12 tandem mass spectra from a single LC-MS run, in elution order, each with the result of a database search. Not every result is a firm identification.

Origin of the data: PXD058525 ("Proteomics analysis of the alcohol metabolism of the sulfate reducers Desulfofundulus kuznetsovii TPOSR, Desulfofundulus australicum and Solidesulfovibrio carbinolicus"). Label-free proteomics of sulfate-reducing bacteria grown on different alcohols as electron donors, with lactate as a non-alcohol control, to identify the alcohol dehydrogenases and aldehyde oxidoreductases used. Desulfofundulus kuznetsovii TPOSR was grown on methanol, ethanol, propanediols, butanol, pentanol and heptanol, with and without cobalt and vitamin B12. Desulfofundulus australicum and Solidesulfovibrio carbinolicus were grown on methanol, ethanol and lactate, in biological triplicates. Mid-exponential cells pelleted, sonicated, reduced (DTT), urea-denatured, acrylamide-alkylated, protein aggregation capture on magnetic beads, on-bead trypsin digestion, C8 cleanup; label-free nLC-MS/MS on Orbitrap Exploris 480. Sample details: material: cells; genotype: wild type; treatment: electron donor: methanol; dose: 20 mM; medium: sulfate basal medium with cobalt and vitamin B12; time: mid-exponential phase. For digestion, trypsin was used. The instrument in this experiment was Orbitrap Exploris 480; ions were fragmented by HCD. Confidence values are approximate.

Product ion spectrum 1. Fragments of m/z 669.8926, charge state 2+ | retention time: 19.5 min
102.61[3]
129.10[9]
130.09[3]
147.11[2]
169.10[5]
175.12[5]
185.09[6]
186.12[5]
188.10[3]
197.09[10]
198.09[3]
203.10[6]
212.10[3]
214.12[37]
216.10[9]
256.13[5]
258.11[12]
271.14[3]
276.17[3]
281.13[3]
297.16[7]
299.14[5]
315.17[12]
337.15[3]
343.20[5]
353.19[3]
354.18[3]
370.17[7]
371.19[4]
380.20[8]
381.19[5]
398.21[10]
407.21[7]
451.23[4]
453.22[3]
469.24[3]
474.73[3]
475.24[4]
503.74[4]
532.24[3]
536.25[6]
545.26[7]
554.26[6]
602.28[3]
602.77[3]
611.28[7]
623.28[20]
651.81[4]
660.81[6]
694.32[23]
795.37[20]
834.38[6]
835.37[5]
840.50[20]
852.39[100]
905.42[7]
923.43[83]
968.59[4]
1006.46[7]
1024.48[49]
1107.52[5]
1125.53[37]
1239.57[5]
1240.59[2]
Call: AADIKPGNALQLK - very low, 35%
Measured neutral mass: 1337.771 Da
Peaks accounted for:
y1-H2O 129.10
y1-NH3 130.09
y1 147.11
b3 258.11
a4 343.20
b4-H2O 353.19
b4 371.19
y8 840.50
y9 968.59

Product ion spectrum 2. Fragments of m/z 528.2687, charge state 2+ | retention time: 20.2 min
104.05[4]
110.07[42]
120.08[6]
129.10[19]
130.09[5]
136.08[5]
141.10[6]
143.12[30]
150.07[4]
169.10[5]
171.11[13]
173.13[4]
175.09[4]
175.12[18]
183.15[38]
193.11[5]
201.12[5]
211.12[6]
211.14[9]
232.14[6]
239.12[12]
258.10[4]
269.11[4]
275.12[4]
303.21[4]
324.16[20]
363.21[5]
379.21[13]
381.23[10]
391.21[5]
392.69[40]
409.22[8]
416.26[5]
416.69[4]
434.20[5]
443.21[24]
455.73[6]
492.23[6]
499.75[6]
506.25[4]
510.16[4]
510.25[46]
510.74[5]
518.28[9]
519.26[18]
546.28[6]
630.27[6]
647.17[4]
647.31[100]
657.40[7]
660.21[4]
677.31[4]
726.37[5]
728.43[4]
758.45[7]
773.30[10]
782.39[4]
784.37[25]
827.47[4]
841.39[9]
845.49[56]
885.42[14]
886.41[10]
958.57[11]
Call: GLTHHMFGR - very high, 99%
Modifications: none; Formula: C46H70N16O11S; Measured neutral mass: 1054.523 Da; Stretches of unproven order: none
Peaks accounted for:
immonium M 104.05
immonium H 110.07
immonium F 120.08
a2 143.12
b2 171.11
y1 175.12
internal TH-CO 211.12
y2 232.14
internal TH 239.12
internal HM 269.11
internal HH 275.12
y5²⁺ 324.16
y3 379.21
a4 381.23
b4-H2O 391.21
y6²⁺ 392.69
b4 409.22
y7-H2O²⁺ 434.20
y7²⁺ 443.21
y8²⁺ 499.75
y4 510.25
prec-H2O²⁺ 519.26
b5 546.28
y5 647.31
y6 784.37
y7 885.42

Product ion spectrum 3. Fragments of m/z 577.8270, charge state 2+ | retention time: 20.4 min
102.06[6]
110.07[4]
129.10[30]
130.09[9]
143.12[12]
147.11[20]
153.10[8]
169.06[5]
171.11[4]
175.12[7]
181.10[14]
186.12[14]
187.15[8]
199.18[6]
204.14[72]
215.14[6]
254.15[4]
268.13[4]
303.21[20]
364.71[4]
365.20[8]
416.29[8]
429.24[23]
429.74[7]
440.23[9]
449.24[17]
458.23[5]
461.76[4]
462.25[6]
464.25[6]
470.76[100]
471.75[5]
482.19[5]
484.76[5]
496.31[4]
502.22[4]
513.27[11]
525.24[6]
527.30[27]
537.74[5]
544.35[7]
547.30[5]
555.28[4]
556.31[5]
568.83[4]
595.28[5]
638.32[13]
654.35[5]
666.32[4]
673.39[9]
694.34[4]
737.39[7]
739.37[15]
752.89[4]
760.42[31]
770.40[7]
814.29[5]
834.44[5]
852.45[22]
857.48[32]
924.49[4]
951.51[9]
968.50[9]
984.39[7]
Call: TLT[-18.0106]PSEQLVGK - high, 90%
Modifications: dehydration on T3; Formula: C51H87N13O17; Measured neutral mass: 1153.639 Da; Stretches of unproven order: none
Peaks accounted for:
immonium E 102.06
y1-H2O 129.10
y1-NH3 130.09
y1 147.11
internal T[-18.0106]P-CO 153.10
internal T[-18.0106]P 181.10
y2-H2O 186.12
a2 187.15
y2 204.14
b2 215.14
internal T[-18.0106]PS 268.13
y3 303.21
y4 416.29
y8²⁺ 429.24
y9-H2O²⁺ 461.76
y9-NH3²⁺ 462.25
b5-H2O 464.25
y9²⁺ 470.76
y10²⁺ 527.30
y5 544.35
internal PSEQL 555.28
internal PSEQLV 654.35
y6 673.39
b7 739.37
y7 760.42
b8-H2O 834.44
b8 852.45
y8 857.48

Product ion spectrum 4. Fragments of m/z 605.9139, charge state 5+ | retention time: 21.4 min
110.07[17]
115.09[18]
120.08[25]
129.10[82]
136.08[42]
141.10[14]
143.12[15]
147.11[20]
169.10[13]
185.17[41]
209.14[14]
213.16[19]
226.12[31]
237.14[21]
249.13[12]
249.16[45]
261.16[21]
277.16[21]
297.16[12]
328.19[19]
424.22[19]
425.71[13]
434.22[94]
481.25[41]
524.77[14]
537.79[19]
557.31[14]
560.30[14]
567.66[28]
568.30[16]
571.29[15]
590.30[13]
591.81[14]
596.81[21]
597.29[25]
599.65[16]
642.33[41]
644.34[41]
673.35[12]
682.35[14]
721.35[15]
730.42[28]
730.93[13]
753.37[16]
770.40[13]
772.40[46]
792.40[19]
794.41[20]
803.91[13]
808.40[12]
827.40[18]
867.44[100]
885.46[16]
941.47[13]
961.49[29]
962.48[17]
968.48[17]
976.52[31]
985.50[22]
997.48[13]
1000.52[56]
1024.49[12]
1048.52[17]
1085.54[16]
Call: IYYKNESVSPAGSHKPNTAIPQAFYNK selected as M+1 - moderate, 70%; or IYYKN[+0.9840]ESVSPAGSHKPNTAIPQAFYNK - very low, 15%; or IYYKNESVSPAGSHKPN[+0.9840]TAIPQAFYNK - very low, 5%
A deamidated peptide is hard to tell from a heavier isotope of the unmodified one.
Measured neutral mass: 3024.533 Da (M+1 peak)
Peaks accounted for (first sequence):
immonium H 110.07
immonium F 120.08
y1-H2O 129.10
immonium Y 136.08
y1 147.11
internal PAG 226.12
a2 249.16
y2 261.16
b2 277.16
y3 424.22
y7-NH3²⁺ 425.71
y7²⁺ 434.22
y10-NH3²⁺ 568.30
y4 571.29
y5 642.33
y12-H2O²⁺ 673.35
y6-NH3 753.37
y6 770.40
y7 867.44
y18-NH3²⁺ 962.48

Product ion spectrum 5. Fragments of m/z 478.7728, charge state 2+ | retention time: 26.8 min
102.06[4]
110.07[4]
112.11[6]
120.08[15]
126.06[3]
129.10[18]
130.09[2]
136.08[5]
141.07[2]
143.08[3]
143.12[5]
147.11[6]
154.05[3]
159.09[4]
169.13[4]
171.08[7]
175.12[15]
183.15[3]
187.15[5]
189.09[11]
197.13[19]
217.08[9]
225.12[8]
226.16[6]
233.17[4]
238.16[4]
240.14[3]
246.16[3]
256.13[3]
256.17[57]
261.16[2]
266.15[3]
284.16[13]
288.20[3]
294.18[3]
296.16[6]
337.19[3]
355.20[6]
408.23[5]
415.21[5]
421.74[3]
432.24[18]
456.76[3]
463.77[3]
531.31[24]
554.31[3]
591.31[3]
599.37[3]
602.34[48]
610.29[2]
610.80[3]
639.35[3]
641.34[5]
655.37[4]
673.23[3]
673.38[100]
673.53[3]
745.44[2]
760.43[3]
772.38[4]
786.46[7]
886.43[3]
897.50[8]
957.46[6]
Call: ST[-18.0106]IAAVWAR - low, 55%; or S[-18.0106]TIAAVWAR - very low, 35%
The fragments leave the site open.
Measured neutral mass: 955.531 Da
Peaks accounted for (first sequence):
a2 143.08
immonium W 159.09
internal T[-18.0106]I-CO 169.13
b2 171.08
y1 175.12
internal T[-18.0106]I 197.13
y2 246.16
a3 256.17
y4²⁺ 266.15
b3 284.16
b4 355.20
b5-H2O 408.23
y3-NH3 415.21
y3 432.24
y4 531.31
y5 602.34
y6 673.38
y7 786.46

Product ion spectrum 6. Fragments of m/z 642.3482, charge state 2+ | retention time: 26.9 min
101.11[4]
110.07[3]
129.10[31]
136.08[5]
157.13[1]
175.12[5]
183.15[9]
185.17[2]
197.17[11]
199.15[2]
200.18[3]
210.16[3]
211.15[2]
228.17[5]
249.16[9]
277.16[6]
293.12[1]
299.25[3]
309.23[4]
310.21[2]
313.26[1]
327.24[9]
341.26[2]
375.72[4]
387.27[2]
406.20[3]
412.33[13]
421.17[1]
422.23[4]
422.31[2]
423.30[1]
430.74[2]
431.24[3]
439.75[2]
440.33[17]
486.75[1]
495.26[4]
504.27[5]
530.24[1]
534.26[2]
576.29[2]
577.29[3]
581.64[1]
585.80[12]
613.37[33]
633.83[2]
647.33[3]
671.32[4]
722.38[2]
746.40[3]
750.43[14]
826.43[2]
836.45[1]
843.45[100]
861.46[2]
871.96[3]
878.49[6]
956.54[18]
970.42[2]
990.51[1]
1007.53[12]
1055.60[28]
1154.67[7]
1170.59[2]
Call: IYEQHPELVR - very high, 99%
Modifications: none; Formula: C58H90N16O17; Measured neutral mass: 1282.682 Da; Stretches of unproven order: P6-E7, L8-V9
Peaks accounted for:
immonium H 110.07
immonium Y 136.08
y1 175.12
a2 249.16
b2 277.16
y6²⁺ 375.72
y3 387.27
b3 406.20
internal YEQ 421.17
y7-H2O²⁺ 430.74
y7-NH3²⁺ 431.24
y7²⁺ 439.75
y8-H2O²⁺ 495.26
y8²⁺ 504.27
b4 534.26
y9²⁺ 585.80
y5 613.37
prec-NH3²⁺ 633.83
b5 671.32
y6 750.43
y7-NH3 861.46
y7 878.49
y8-NH3 990.51
y8 1007.53
y9 1170.59

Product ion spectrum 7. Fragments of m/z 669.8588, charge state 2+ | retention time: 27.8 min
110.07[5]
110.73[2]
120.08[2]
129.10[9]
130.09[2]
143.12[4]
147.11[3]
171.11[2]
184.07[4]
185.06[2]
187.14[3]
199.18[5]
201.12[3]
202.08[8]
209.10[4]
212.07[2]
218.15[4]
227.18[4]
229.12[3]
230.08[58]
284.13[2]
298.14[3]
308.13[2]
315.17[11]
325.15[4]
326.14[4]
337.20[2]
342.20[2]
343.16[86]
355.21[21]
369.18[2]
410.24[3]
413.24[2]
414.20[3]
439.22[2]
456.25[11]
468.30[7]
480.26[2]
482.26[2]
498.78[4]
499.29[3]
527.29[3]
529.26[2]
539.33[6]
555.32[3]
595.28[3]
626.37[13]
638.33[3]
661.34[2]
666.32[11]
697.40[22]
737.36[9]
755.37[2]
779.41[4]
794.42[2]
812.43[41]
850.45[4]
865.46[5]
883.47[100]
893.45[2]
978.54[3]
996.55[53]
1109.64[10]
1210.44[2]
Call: NDLLADASALHAK - very high, 99%
Modifications: none; Formula: C57H95N17O20; Measured neutral mass: 1337.703 Da; Stretches of unproven order: N1-D2
Peaks accounted for:
immonium H 110.07
y1-H2O 129.10
y1-NH3 130.09
y1 147.11
internal LL-CO 199.18
y2-NH3 201.12
a2 202.08
internal HA 209.10
b2-H2O 212.07
y2 218.15
internal LL 227.18
internal DL 229.12
b2 230.08
a3 315.17
b3-H2O 325.15
b3-NH3 326.14
y3-H2O 337.20
internal DLL 342.20
b3 343.16
y3 355.21
internal DLLA 413.24
b4-NH3 439.22
b4 456.25
y4 468.30
y10²⁺ 498.78
a5 499.29
b5 527.29
y5 539.33
y11²⁺ 555.32
y6 626.37
prec-NH3²⁺ 661.34
y7 697.40
y8-H2O 794.42
y8 812.43
y9-H2O 865.46
y9 883.47
y10-H2O 978.54
y10 996.55
y11 1109.64

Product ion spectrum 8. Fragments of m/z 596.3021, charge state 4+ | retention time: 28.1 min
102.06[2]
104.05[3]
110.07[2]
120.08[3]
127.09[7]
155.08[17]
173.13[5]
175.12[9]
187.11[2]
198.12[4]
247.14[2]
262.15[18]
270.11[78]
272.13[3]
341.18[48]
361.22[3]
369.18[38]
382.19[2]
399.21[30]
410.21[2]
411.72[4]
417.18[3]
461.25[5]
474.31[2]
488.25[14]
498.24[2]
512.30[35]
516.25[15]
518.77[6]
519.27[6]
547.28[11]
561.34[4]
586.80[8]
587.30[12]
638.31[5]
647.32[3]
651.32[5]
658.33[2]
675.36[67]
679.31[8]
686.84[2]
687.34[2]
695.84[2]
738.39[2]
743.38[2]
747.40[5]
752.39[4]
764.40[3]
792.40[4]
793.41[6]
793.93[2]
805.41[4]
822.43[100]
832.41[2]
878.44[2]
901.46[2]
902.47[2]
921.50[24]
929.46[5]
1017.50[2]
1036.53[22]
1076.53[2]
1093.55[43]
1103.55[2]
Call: EQAEGGRLHIDSPLMGESLVSR selected as M+1 - high, 85%
Modifications: none; Formula: C99H165N31O35S; Measured neutral mass: 2381.179 Da (M+1 peak); Stretches of unproven order: E1-S12, G16-E17
Peaks accounted for:
a1 102.06
immonium M 104.05
immonium H 110.07
y1 175.12
y2 262.15
y3 361.22
y4 474.31
y5 561.34
b12-H2O²⁺ 638.31
b12²⁺ 647.32
b13-H2O²⁺ 686.84
b13-H2O²⁺ isotope 687.34
b13²⁺ 695.84
b14-H2O²⁺ 743.38
y7 747.40
b14²⁺ 752.39
y8 878.44

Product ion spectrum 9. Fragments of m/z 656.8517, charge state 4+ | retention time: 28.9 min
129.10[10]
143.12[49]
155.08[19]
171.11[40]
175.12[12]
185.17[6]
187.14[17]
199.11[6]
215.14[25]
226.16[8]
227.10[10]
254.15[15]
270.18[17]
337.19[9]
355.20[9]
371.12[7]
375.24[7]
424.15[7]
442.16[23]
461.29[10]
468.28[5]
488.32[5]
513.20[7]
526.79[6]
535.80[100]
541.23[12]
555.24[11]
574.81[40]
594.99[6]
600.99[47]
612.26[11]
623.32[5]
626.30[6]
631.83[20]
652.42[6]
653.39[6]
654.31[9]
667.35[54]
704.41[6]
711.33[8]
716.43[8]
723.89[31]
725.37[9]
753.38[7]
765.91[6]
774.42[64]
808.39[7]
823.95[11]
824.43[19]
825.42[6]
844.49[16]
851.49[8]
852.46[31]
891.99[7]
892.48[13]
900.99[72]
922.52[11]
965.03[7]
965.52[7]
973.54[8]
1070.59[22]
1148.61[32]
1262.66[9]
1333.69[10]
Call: AVVIDDT[-18.0106]GAPGVTIANPEAFKDASKR - very low, 35%; or AVVID[-18.0106]DTGAPGVTIANPEAFKDASKR - very low, 25%; or AVVIDD[-18.0106]TGAPGVTIANPEAFKDASKR - very low, 25%
The fragments leave the site open.
Measured neutral mass: 2623.378 Da
Peaks accounted for (first sequence):
a2 143.12
internal PG 155.08
b2 171.11
y1 175.12
internal TI-CO 187.14
internal PE-CO 199.11
internal TI 215.14
internal PE 227.10
internal PGV 254.15
b3 270.18
internal DDT[-18.0106]G 371.12
y4 461.29
internal PGVTI 468.28
y10²⁺ 574.81
y17³⁺ 600.99
y11-NH3²⁺ 623.32
y11²⁺ 631.83
y12²⁺ 667.35
y6 704.41
y13²⁺ 723.89
b8 753.38
y14-NH3²⁺ 765.91
y14²⁺ 774.42
y15²⁺ 823.95
y7 851.49
y16²⁺ 852.46
y17-H2O²⁺ 891.99
y17-NH3²⁺ 892.48
y17²⁺ 900.99
y8 922.52
y19²⁺ 965.03
y10 1148.61
y11 1262.66
y12 1333.69

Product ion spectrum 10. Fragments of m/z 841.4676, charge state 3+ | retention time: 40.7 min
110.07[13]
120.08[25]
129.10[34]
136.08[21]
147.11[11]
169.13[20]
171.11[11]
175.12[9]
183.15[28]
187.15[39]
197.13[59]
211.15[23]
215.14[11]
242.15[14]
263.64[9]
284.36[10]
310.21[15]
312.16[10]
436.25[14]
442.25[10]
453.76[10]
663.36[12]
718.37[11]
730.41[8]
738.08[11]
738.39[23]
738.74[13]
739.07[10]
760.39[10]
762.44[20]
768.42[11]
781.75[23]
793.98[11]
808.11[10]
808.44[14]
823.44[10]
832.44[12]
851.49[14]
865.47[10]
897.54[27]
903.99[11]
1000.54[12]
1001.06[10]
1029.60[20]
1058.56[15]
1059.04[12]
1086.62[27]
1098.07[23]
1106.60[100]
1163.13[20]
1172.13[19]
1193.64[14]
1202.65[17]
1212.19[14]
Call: VPLPDITELVDKDGPAVVNISTTK selected as M+1 - high, 90%
Modifications: none; Formula: C112H189N27O38; Measured neutral mass: 2521.381 Da (M+1 peak); Stretches of unproven order: P4-D5, I6-E8, L9-D13, P15-V17, N19-I20, S21-T23
Peaks accounted for:
y1-H2O 129.10
y1 147.11
a2 169.13
internal AV 171.11
internal PL-CO 183.15
internal IT-CO 187.15
b2 197.13
internal PL 211.15
internal IT 215.14
b3 310.21
y4 436.25
y6 663.36
b14-NH3²⁺ 738.39
y7 762.44
y23³⁺ 808.11
b8 865.47
y19²⁺ 1000.54
y10 1029.60
y11 1086.62
y21-NH3²⁺ 1098.07
y21²⁺ 1106.60
y22²⁺ 1163.13
y23-H2O²⁺ 1202.65

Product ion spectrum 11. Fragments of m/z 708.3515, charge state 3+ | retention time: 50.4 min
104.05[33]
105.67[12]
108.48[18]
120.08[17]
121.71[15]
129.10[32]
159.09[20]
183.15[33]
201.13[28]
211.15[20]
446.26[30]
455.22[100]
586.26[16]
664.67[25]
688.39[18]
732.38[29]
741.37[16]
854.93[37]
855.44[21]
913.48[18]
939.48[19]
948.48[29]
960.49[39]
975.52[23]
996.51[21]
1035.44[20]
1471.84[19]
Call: MPWNLADNAITWLEPTTK with a sodium ion in place of a proton (+21.982 Da) (unlocalised) - low, 40%
Measured neutral mass: 2122.033 Da
Peaks accounted for:
immonium M 104.05
y1-H2O 129.10
immonium W 159.09
y4 446.26
y17³⁺ 664.67
y6 688.39
y13²⁺ 741.37
y15²⁺ 854.93
y16-NH3²⁺ 939.48
y8 975.52
y17²⁺ 996.51
b9 1035.44

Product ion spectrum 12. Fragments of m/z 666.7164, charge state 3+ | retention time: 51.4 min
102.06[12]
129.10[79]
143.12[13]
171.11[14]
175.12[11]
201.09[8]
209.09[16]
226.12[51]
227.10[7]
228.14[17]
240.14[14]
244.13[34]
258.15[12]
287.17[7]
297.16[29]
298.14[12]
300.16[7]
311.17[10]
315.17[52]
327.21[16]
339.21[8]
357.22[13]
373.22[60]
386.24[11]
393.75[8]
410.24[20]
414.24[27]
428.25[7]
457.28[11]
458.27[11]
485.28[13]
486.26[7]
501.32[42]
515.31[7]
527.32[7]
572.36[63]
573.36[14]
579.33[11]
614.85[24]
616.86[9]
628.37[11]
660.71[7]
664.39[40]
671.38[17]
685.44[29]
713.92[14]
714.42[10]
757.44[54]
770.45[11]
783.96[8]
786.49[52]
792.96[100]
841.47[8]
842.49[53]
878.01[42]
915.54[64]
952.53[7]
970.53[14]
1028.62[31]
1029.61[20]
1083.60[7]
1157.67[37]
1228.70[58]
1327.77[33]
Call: DKAVASVVAELETLAKPTR - very high, 99%
Modifications: none; Formula: C87H152N24O29; Measured neutral mass: 1997.127 Da; Stretches of unproven order: P17-T18
Peaks accounted for:
immonium E 102.06
internal AV-CO 143.12
internal AV 171.11
y1 175.12
internal AE 201.09
b2-H2O 226.12
b2-NH3 227.10
internal VAS-H2O 240.14
b2 244.13
internal VAS 258.15
a3 287.17
b3-H2O 297.16
b3-NH3 298.14
internal VAE 300.16
b3 315.17
internal KPT 327.21
internal VASV 357.22
y3 373.22
a4 386.24
y7²⁺ 393.75
b4 414.24
a5 457.28
y8²⁺ 458.27
b5 485.28
y4 501.32
y5 572.36
y10²⁺ 579.33
y11²⁺ 614.85
y18³⁺ 628.37
prec-H2O³⁺ 660.71
y12²⁺ 664.39
b7 671.38
y6 685.44
y13²⁺ 713.92
y14²⁺ 757.44
b8 770.45
y15-H2O²⁺ 783.96
y7 786.49
y15²⁺ 792.96
y16²⁺ 842.49
y17²⁺ 878.01
y8 915.54
b10-H2O 952.53
b10 970.53
y9 1028.62
b11 1083.60
y10 1157.67
y11 1228.70
y12 1327.77